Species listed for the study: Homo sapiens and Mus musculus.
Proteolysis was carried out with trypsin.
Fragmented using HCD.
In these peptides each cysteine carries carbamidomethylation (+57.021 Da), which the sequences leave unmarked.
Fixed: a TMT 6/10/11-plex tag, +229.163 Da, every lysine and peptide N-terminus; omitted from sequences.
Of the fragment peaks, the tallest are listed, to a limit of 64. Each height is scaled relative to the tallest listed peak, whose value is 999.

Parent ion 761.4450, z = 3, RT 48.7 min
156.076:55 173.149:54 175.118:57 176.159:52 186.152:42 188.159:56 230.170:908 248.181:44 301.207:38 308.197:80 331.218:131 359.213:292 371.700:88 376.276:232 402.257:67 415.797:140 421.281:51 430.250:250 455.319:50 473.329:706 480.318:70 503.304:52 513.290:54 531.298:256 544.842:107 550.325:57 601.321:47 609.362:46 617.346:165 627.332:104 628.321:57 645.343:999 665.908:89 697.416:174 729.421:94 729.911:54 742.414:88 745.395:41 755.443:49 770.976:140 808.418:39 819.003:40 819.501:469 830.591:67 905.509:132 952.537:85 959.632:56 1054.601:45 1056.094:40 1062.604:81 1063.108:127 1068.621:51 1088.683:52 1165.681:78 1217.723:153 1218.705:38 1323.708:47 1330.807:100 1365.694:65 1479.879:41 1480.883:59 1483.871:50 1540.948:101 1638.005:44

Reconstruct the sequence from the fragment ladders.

The uncharged mass of the precursor at m/z 761.4450 (3+) is 2281.313 Da.

From the C-terminus, the y series, with water plus one proton (19.018) as its origin:
y1 376.276: +357.258 = K(+229.16)
y2 473.329: +97.053 = P
y3 830.591: +357.262 = K(+229.16)
y4 959.632: +129.041 = E
y5 1088.683: +129.051 = E
y6 1217.723: +129.040 = a mass that would fit E
y7 1330.807: +113.084 = L/I
y9 1540.948: +210.141 = a gap that may be L/I + P (this step gives no order)
y10 1638.005: +97.057 = P
From the last y ion up to MH+: 644.32 = unidentified residues

Here is the b series, read from the N-terminus and starting from a proton (1.007):
b1 359.213: +358.206 = E with the terminal +229.16
b2 430.250: +71.037 = A
b3 531.298: +101.048 = T
b4 645.343: +114.045 = N
b? 952.537: +307.194 = unidentified residues
b? 1323.708: +371.171 = unidentified residues

These singly charged ions give only part of the sequence: EATNP<210.141>L<129.040>EEKPK. Leu and Ile weigh the same, so both are written L.

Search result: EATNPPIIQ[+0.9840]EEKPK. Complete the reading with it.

- PI: calculated 210.137, observed 210.141
- Q[+0.9840]: calculated 129.043, observed 129.040
The peptide's calculated mass is 2281.314 Da.

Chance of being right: 99%
What each peak is: 645.343 -> b4, 230.170 -> whole tag, 473.329 -> y2, 819.501 -> y10²⁺, 359.213 -> b1, 531.298 -> b3, 430.250 -> b2, 376.276 -> y1, 617.346 -> a4, 1217.723 -> y6, 415.797 -> y3²⁺, 770.976 -> y9²⁺, 905.509 -> b12²⁺, 331.218 -> a1, 544.842 -> y5²⁺, 627.332 -> b4-H2O, 1540.948 -> y9, 1330.807 -> y7, 665.908 -> y7²⁺, 952.537 -> b7, 308.197 -> PPI internal, 480.318 -> y4²⁺, 830.591 -> y3, 402.257 -> a2, 550.325 -> PPIIQ[+0.9840] internal, 628.321 -> b4-NH3, 959.632 -> y4, 513.290 -> b3-H2O, 1088.683 -> y5, 503.304 -> a3, 421.281 -> PPII internal, 455.319 -> y2-H2O, 755.443 -> parent-H2O³⁺, 1323.708 -> b10, 609.362 -> y6²⁺, 1638.005 -> y10, 745.395 -> Q[+0.9840]EEK internal